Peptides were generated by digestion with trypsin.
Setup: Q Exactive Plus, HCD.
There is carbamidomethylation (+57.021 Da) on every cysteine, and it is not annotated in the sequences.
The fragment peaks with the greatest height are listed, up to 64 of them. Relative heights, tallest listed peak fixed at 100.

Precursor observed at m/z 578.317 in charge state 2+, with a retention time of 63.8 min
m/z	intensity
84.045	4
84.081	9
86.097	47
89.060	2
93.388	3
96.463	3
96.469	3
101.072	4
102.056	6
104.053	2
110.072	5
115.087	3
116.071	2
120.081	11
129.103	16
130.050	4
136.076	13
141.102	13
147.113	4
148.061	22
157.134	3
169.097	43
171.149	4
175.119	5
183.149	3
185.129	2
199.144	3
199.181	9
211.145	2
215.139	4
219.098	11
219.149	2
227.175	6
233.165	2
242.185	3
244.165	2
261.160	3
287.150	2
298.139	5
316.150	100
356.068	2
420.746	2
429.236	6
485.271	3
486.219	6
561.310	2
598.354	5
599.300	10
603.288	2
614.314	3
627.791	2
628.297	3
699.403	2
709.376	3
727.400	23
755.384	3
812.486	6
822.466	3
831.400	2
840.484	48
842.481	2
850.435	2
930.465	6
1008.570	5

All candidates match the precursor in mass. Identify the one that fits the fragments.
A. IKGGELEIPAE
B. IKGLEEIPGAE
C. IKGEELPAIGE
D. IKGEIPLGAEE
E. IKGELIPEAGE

Select A (IKGGELEIPAE). b and y ions matched: 11 for A, 4 for B, 3 for C, 3 for D and 3 for E.

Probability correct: 99%
Peak identities:
imm(E-18)	84.045
imm(K-17)	84.081
imm(L/I)	86.097
imm(E)	102.056
y1-18	130.050
internal PA-28	141.102
y1	148.061
internal PA	169.097
internal IP-28	183.149
internal IP	211.145
y2	219.098
b2	242.185
y3-18	298.139
y3	316.150
b8^2	420.746
y4	429.236
b5	485.271
b6	598.354
a7	699.403
b7-18	709.376
b7	727.400
a8	812.486
b8-18	822.466
b8	840.484
b10	1008.570